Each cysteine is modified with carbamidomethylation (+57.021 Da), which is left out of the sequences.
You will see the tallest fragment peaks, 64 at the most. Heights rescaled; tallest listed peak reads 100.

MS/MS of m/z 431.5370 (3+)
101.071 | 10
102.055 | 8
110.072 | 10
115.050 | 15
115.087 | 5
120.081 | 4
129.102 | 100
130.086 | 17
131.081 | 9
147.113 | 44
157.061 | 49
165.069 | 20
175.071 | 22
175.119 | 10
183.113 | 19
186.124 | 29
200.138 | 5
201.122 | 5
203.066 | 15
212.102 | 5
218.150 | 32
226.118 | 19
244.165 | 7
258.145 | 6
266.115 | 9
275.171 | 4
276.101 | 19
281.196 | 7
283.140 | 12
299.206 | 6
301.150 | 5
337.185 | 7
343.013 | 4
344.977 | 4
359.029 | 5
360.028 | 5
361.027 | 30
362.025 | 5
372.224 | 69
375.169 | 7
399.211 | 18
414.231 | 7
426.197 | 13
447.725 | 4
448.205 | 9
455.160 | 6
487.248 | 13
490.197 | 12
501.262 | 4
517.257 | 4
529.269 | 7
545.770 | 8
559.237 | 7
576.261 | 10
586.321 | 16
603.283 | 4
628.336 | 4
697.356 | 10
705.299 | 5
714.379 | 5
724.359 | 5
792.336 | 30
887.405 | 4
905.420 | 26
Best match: SDGKISEQS[Formyl]DAK (0.90)
Formula: C51H85N15O24
Precursor mass error: -0.0 ppm
Matched intensity: 43%
Bond coverage: 10 of 11
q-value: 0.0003
Protein: ATP synthase F(1) complex subunit alpha, mitochondrial (Atp5f1a, Q03265)
Observed mass: 1291.589 Da
Assigned peaks:
101.07	immonium Q
102.06	immonium E
129.10	y1-H2O
130.09	y1-NH3
147.11	y1
175.07	a2
200.14	y2-H2O
201.12	y2-NH3
203.07	b2
218.15	y2
299.21	GKI internal
301.15	DGK internal
414.23	DGKI internal
448.21	y4
501.26	b5
517.26	y9²⁺
545.77	y10²⁺
559.24	y5-NH3
576.26	y5
603.28	y11²⁺
705.30	y6
792.34	y7
887.41	y8-H2O
905.42	y8

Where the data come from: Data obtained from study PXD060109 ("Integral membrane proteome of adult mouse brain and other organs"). The biological material was derived from Mus musculus. Sample conditions: genotype: wild type; material: heart; extract: integral membrane fraction (carbonate-extracted); time: adult. The proteins underwent trypsin digestion.